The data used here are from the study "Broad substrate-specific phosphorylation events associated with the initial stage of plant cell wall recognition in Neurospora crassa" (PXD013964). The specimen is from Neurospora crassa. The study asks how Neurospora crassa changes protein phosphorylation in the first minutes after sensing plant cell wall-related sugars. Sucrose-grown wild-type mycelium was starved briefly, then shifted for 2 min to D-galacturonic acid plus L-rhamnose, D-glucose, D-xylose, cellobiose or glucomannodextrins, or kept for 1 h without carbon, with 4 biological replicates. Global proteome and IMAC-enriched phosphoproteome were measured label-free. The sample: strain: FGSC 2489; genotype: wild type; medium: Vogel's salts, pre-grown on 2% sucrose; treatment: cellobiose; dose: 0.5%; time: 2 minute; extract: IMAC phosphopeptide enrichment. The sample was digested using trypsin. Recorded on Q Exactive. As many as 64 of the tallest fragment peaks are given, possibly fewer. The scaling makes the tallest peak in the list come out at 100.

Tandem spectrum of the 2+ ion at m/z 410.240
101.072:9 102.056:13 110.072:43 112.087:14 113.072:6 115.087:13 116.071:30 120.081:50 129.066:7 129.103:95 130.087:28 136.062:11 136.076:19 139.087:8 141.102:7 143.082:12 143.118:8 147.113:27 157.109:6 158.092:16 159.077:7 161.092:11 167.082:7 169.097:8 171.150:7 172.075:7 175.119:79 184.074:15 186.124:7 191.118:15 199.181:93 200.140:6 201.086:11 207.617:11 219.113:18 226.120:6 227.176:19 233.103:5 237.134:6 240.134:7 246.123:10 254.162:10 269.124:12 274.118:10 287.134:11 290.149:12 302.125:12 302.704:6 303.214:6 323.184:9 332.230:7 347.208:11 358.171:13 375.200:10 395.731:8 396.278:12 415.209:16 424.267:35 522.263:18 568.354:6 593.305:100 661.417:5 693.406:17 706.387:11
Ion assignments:
102.06 imm(E)
112.09 imm(R-NH3)
120.08 imm(F)
157.11 y1-H2O
158.09 y1-NH3
175.12 y1
199.18 a2
227.18 b2
287.13 y2-NH3
290.15 int(AFA)
358.17 y3-NH3
375.20 y3
522.26 y4
593.31 y5
706.39 y6
Assignment: LIAFAER - secure
Modified residues: none | Elemental formula: C38H62N10O10 | Monoisotopic mass: 818.4650 Da | Matched intensity: 41% | Species: Neurospora crassa | Measured neutral mass: 818.465 Da